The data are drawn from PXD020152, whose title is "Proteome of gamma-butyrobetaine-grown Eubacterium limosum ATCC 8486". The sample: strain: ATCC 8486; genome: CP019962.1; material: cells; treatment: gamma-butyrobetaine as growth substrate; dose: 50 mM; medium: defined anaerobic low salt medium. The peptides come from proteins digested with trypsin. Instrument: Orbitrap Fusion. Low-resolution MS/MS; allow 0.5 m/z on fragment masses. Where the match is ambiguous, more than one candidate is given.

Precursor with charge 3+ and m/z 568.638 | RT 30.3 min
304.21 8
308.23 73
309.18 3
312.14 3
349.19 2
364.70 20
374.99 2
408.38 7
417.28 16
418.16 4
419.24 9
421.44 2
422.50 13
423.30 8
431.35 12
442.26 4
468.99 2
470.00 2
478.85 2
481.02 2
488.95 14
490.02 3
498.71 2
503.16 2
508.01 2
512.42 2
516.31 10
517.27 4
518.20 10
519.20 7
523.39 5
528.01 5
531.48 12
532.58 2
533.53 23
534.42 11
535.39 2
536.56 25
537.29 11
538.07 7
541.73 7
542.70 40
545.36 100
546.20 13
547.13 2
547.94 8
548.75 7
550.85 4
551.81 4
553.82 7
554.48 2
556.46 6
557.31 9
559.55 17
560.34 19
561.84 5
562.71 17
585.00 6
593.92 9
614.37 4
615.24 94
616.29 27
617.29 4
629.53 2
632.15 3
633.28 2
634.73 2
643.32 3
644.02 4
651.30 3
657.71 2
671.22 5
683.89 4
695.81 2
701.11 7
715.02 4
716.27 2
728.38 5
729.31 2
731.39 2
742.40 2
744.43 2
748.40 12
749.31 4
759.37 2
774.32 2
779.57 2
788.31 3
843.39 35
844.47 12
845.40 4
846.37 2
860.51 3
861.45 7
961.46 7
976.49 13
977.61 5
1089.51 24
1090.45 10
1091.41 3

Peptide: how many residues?
It contains 15 residues.

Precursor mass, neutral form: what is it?
Multiplying (m/z − 1.00728) by 3 gives a neutral mass of 1702.892 Da.

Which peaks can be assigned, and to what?
  304.21 y2
  419.24 y3
  518.20 y4
  615.24 y5
  308.23 y5²⁺
  728.38 y6
  364.70 y6²⁺
  843.39 y7
  478.85 y8²⁺
  748.40 b7
  861.45 b8
  431.35 b8²⁺
  976.49 b9
  488.95 b9²⁺
  1089.51 b10
  545.36 b10²⁺
  593.92 b11²⁺
  643.32 b12²⁺
  516.31 b5-NH3
  422.50 y7²⁺ or b8-H2O²⁺
  562.71 parent-H2O³⁺
  517.27 b5-NH3 isotope
  616.29 y5 isotope
  729.31 y6 isotope
  749.31 b7 isotope
  844.47 y7 isotope
  977.61 b9 isotope
  1090.45 b10 isotope

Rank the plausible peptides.
* KSFIGNTLDLPVDER	firm, 99%

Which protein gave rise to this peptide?
Dihydropteroate synthase (B2M23_09825, A0AAC9W3E6), residues 214 to 228 (other genes whose proteins hold it: 1).